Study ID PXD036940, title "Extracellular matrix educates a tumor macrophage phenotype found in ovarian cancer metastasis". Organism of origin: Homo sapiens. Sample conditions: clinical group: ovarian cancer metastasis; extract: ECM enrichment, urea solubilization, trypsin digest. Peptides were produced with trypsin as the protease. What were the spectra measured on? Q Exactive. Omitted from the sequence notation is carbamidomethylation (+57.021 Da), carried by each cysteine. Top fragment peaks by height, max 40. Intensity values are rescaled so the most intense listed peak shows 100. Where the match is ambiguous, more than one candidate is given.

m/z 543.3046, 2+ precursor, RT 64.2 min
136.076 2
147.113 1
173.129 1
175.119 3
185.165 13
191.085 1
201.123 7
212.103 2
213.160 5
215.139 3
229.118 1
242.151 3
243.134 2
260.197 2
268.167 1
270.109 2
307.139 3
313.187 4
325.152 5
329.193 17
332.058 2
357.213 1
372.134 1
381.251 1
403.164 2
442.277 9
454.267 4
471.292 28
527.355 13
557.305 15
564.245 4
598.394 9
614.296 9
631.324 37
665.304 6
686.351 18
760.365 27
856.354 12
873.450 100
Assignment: LVLECPNLK [99%]
Molecular formula: C48H84N12O14S | Calculated monoisotopic mass: 1084.5951 Da | Precursor error: -0.4 ppm | Explained intensity: 63% | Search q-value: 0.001 | Protein match: Oligosaccharyltransferase complex subunit OSTC (OSTC, Q9NRP0) | Organism: Homo sapiens | Precursor neutral mass: 1084.595 Da | Residues whose order the peaks leave open: L1-V2, P6-N7
Explained peaks: 147.113 -> y(1) | 260.197 -> y(2) | 471.292 -> y(4) | 631.324 -> y(5) | 760.365 -> y(6) | 873.450 -> y(7) | 213.160 -> b(2) | 357.213 -> y(3)-NH3 | 454.267 -> y(4)-NH3 | 614.296 -> y(5)-NH3 | 185.165 -> a(2) | 212.103 -> int PN | 215.139 -> int LE-CO | 243.134 -> int LE | 372.134 -> int CPN | 403.164 -> int LEC